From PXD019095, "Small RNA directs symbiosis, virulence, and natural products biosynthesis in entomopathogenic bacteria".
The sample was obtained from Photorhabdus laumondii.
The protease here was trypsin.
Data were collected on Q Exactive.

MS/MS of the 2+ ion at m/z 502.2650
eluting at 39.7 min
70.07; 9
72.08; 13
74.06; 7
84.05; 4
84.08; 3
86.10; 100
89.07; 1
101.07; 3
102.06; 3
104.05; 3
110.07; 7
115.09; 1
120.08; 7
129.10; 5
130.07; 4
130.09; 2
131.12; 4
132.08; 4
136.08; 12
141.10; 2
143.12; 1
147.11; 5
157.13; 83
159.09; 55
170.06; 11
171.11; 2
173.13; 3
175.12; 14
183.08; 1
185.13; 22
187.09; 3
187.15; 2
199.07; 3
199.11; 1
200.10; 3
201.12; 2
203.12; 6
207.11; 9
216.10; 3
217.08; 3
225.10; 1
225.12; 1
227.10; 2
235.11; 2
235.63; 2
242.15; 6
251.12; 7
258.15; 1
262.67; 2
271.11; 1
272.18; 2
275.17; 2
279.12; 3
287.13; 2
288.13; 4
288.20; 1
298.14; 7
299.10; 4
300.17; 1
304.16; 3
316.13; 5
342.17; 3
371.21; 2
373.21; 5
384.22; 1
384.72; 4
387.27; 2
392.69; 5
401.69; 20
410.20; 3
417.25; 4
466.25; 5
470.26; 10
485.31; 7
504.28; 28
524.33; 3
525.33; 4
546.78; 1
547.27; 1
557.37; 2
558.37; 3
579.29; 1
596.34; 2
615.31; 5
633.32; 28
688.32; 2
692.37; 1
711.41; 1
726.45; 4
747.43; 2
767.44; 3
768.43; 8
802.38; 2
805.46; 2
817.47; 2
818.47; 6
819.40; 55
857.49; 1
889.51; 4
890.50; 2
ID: AIWESLER
Confidence: 0.99
Mods: none
Chemical formula: C45H70N12O14
Mass error: +2.0 ppm
Intensity explained: 62%
Cleavages seen: 6 of 7
Precursor neutral mass: 1002.515 Da
Peptide ends: one end was not made by the enzyme
Annotated peaks: 175.12 = y(1) | 304.16 = y(2) | 417.25 = y(3) | 504.28 = y(4) | 633.32 = y(5) | 819.40 = y(6) | 410.20 = y(6)(2+) | 185.13 = b(2) | 371.21 = b(3) | 287.13 = y(2)-NH3 | 615.31 = y(5)-H2O | 802.38 = y(6)-NH3 | 401.69 = y(6)-NH3(2+) | 157.13 = a(2) | 173.13 = internal SL-CO | 199.07 = internal ES-H2O | 201.12 = internal SL | 217.08 = internal ES | 272.18 = internal IW-CO | 288.13 = internal WE-CO | 300.17 = internal IW | 316.13 = internal WE | 84.05 = immonium E-H2O | 86.10 = immonium L/I | 102.06 = immonium E | 159.09 = immonium W